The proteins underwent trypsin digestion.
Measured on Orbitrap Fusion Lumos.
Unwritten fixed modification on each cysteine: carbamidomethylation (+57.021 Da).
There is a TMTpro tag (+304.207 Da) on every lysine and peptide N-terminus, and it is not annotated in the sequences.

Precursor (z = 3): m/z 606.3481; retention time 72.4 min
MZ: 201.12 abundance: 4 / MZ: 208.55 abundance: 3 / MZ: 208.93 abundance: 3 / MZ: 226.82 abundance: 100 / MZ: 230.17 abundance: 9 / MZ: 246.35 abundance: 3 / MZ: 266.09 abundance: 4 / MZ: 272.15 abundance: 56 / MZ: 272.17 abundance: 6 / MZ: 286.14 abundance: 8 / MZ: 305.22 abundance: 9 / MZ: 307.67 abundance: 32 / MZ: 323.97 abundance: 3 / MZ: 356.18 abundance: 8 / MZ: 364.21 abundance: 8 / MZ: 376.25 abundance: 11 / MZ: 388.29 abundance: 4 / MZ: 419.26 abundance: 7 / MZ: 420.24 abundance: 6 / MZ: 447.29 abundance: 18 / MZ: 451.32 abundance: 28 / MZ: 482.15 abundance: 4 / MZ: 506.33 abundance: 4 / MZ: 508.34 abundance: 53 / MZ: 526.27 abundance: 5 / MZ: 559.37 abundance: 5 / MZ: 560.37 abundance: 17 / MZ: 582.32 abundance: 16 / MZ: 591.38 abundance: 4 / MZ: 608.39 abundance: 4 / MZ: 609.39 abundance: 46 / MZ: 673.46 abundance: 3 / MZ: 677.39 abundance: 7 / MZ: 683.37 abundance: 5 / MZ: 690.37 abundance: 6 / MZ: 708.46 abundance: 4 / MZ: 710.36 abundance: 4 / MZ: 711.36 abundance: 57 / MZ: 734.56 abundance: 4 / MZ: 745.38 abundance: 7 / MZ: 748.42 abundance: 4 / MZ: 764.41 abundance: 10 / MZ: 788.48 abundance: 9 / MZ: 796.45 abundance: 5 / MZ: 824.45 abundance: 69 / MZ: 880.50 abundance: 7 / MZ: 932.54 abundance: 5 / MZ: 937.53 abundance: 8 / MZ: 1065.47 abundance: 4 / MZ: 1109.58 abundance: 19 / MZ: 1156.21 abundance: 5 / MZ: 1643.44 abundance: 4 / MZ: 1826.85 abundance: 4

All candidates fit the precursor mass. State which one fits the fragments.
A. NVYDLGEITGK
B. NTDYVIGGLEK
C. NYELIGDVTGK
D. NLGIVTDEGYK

Answer: C
Count of matched b and y ions: 4 for A, 2 for B, 11 for C and 2 for D.

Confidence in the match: confident
Ion assignments: y1 (451.32), y2 (508.34), y3 (609.39), y4 (708.46), y6 (880.50), b1 (419.26), b2 (582.32), b3 (711.36), b4 (824.45), b5 (937.53), b7 (1109.58), y3-H2O (591.38), a3 (683.37), a4 (796.45), int(VT) (201.12), int(IGD) (286.14), tag ion (305.22)